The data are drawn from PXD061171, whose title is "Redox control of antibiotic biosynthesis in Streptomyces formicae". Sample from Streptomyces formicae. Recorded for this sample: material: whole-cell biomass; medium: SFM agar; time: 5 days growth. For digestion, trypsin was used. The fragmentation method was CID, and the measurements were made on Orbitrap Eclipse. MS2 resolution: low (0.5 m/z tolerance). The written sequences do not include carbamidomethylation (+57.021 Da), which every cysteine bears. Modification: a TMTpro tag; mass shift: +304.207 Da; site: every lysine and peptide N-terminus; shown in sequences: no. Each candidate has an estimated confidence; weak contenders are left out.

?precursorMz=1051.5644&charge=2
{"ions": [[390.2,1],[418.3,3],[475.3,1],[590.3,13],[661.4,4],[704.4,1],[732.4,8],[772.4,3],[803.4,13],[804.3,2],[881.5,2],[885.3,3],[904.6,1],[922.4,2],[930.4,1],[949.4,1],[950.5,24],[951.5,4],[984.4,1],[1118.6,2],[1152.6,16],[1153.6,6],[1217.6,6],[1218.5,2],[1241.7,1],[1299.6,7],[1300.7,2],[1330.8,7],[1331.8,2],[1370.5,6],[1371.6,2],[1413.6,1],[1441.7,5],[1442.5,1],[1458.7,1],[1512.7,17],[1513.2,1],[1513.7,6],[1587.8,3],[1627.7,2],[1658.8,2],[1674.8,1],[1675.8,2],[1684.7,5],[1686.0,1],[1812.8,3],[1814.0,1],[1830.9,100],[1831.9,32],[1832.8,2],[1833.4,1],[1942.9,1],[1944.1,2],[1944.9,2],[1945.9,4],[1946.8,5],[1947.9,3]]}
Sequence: LGDAAAFPAVLGAEAGDPR
P(correct): 99%
Close rivals: none
Molecular formula: C87[13C]7H149N23[15N]2O29; Mass error: +0.7 ppm; Intensity explained: 87%; Species: Streptomyces formicae; Measured neutral mass: 2101.114 Da; Stretches of unproven order: P8-A9, G12-E14, A15-D17, P18-R19
Explained peaks: 772.4 (y8); 885.3 (y9); 1152.6 (y12); 1299.6 (y13); 1370.5 (y14); 1441.7 (y15); 1512.7 (y16); 1627.7 (y17); 1684.7 (y18); 418.3 (b1); 590.3 (b3); 661.4 (b4); 732.4 (b5); 803.4 (b6); 950.5 (b7); 1118.6 (b9); 1217.6 (b10); 1330.8 (b11); 1587.8 (b14); 1830.9 (b17); 1812.8 (b17-H2O); 390.2 (a1); 922.4 (a7); 804.3 (b6 M+1); 951.5 (b7 M+1); 1153.6 (y12 M+1); 1218.5 (b10 M+1); 1300.7 (y13 M+1); 1331.8 (b11 M+1); 1371.6 (y14 M+1); 1814.0 (b17-H2O M+1); 1831.9 (b17 M+1)